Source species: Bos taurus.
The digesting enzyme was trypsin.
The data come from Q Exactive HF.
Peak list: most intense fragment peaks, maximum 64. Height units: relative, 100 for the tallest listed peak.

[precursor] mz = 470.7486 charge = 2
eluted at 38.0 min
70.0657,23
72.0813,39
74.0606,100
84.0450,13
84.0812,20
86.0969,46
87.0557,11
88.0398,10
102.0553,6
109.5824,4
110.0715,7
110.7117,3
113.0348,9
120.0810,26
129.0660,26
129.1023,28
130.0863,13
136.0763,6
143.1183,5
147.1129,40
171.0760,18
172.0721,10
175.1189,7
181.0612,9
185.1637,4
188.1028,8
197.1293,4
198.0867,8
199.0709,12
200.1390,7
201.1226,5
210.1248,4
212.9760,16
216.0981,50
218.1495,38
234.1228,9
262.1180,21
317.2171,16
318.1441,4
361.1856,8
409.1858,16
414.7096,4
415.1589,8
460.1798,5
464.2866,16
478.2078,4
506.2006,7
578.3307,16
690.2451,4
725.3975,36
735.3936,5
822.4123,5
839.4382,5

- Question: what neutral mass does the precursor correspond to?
  Evaluating 2 × (m/z − 1.00728) gives 939.483 Da.

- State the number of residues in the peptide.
  8 amino acid residues.

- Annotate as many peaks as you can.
  a1+ 74.0606 | b2+ 216.0981 | y1+ 147.1129 | immonium V 72.0813 | y2+ 218.1495 | y6+ 725.3975 | y1-H2O+ 129.1023 | immonium F 120.0810 | NF internal 262.1180 | immonium K-NH3 84.0812 | FNF internal 409.1858 | y5+ 578.3307 | y4+ 464.2866 | y3+ 317.2171 | y1-NH3+ 130.0863 | b2-NH3+ 199.0709 | immonium N 87.0557 | NF-CO internal 234.1228 | NFV internal 361.1856 | b2-H2O+ 198.0867 | a2+ 188.1028 | y2-H2O+ 200.1390 | y7-NH3+ 822.4123 | y2-NH3+ 201.1226 | y7+ 839.4382 | b4-NH3+ 460.1798

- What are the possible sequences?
  #1 TNFNFVAK | almost certain